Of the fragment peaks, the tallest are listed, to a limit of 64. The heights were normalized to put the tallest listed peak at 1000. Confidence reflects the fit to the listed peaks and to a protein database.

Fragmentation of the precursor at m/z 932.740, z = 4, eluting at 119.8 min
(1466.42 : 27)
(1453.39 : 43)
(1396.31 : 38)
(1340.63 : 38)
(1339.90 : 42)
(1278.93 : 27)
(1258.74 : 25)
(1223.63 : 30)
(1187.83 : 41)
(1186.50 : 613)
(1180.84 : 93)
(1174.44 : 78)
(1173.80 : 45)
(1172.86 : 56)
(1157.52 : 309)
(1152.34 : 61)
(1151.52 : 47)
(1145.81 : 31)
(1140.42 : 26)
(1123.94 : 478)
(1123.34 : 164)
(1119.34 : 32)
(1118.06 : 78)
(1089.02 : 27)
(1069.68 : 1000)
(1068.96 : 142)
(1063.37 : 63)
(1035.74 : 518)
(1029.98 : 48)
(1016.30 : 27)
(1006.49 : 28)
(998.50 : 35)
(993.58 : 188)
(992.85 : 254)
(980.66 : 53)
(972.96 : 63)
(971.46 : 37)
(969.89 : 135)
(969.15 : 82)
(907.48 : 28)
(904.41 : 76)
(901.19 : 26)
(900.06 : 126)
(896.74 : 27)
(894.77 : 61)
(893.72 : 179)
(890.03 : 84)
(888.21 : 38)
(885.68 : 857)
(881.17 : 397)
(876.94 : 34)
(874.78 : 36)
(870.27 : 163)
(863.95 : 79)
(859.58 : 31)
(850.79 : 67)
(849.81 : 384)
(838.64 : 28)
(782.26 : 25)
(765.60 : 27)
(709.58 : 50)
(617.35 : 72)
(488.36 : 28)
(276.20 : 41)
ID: ATSTYTQALLAYTFALAKDPQRTQELLDILDEK - 90%
Elemental formula: C167H267N41O55
Bond coverage: 12 of 32
Organism: Gallus gallus
Neutral mass: 3726.931 Da
Ions assigned: 885.68 (b17-H2O 2+) | 881.17 (b24 3+) | 849.81 (y14 2+ or b16-H2O 2+) | 992.85 (y26 3+) | 993.58 (b27-H2O 3+) | 893.72 (y23 3+) | 1123.34 (y29 3+) | 870.27 (y22 3+) | 1068.96 (y28 3+) | 969.15 (y25 3+) | 617.35 (y5) | 1339.90 (y23 2+) | 276.20 (y2) | 1396.31 (y24 2+) | 1006.49 (y17 2+) | 1016.30 (b19 2+)

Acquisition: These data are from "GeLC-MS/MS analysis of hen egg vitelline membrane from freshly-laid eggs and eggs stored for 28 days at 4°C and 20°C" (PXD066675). The specimen is from Gallus gallus. Experimental condition: strain: Lohmann Tradition laying hens; material: egg vitelline membrane; time: 28 days storage; treatment: storage at 4 °C. Enzyme used for proteolysis: trypsin. Data were collected on LTQ Orbitrap Velos. The fragment scans are low resolution (about ±0.5 m/z).